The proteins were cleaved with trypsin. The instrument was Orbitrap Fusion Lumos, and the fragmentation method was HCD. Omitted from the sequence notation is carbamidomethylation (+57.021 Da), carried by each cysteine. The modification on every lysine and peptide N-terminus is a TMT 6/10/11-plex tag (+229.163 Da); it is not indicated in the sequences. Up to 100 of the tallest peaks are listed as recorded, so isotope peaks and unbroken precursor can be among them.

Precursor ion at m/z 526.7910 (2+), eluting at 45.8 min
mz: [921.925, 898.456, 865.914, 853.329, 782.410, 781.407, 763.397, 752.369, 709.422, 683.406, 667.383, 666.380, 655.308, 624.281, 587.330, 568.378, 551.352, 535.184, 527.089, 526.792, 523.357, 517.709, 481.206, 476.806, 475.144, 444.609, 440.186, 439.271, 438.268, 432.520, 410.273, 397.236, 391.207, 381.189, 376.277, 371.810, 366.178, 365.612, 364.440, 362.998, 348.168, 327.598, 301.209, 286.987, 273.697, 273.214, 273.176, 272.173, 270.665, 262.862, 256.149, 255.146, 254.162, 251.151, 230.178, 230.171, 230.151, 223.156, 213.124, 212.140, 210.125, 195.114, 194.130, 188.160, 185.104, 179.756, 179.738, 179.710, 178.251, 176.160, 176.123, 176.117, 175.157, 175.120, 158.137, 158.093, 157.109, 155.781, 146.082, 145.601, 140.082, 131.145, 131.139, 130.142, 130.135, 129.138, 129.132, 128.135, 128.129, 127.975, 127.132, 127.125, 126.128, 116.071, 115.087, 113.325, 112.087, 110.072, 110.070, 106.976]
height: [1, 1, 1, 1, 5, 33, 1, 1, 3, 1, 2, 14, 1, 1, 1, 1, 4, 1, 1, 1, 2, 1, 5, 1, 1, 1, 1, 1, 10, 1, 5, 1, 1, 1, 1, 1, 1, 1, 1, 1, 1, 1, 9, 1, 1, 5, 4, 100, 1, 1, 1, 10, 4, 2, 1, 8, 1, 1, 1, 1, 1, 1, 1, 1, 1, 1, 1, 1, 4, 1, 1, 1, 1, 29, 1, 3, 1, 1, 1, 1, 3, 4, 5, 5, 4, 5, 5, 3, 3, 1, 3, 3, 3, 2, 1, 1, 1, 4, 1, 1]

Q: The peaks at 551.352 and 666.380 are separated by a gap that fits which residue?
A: It works out to 115.028, which fits aspartate (D) (residue mass 115.027).

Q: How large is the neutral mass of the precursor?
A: 1051.567 Da, where the mass equals 2 times (m/z − 1.00728).

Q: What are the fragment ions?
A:
- y1, 175.120
- y2, 272.173
- y6, 752.369
- b1, 301.209
- b2, 438.268
- b3, 551.352
- b4, 666.380
- b5, 781.407
- b5(2+), 391.207
- y1-H2O, 157.109
- y1-NH3, 158.093
- y2-H2O, 254.162
- y2-NH3, 255.146
- b5-H2O, 763.397
- a1, 273.214
- a2, 410.273
- a3, 523.357
- prec(2+), 526.792
- internal HL-CO, 223.156
- internal HL, 251.151
- internal HLD, 366.178
- internal HLDD, 481.206
- immonium H, 110.072
- immonium R-NH3, 112.087
- intact tag, 230.171
- reporter, 126.128
- reporter, 127.125
- reporter, 127.132
- reporter, 128.129
- reporter, 128.135
- reporter, 129.132
- reporter, 129.138
- reporter, 130.135
- reporter, 130.142
- reporter, 131.139
- reporter, 131.145
- y1 M+1, 176.123
- y2-NH3 M+1, 256.149
- y2 M+1, 273.176
- b2 M+1, 439.271
- b4 M+1, 667.383
- b5 M+1, 782.410

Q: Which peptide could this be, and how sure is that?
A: AHLDDPR
ID confidence: 99%

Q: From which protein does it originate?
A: Hydrolase, TatD family (Dhaf_0068, B8FY32), residues 7 to 13.

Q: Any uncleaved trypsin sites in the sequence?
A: Zero.

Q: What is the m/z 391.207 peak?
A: You are looking at b5(2+) at m/z 391.207, which corresponds to the first 5 residues (AHLDD), charge 2+.

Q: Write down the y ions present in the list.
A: y1, y2 and y6.